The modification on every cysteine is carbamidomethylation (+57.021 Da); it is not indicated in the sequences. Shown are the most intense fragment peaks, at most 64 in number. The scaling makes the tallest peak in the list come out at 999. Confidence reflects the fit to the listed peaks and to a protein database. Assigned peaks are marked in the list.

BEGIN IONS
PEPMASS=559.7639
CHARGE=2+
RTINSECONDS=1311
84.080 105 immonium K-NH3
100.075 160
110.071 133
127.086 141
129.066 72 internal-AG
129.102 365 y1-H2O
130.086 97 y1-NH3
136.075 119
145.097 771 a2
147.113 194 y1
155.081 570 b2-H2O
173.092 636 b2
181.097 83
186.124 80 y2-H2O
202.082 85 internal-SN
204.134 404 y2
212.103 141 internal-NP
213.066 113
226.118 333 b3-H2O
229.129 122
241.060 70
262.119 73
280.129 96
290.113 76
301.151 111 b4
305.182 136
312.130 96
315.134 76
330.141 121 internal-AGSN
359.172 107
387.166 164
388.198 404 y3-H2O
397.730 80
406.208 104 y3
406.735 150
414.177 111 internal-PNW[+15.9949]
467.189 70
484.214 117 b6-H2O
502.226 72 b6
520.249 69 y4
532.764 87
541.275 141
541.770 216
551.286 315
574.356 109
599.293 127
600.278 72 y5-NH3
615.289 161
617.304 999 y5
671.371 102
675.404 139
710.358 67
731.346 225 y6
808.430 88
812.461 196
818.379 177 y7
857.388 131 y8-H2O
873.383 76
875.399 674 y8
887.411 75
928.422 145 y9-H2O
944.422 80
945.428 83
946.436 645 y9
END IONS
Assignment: ATAGSNPNW[+15.9949]GK
Match probability: 90%
Modified residues: oxidation on W9
Error: -1.8 ppm
Matched intensity: 66%
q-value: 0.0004
Observed mass: 1117.513 Da
Order taken from the database: A1-T2

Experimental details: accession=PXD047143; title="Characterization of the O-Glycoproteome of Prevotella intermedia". The sample material stems from Prevotella intermedia ATCC 25611 = DSM 20706. The sample: strain: ATCC 25611. The sample was digested using trypsin. Analysis was carried out on Orbitrap Fusion Lumos.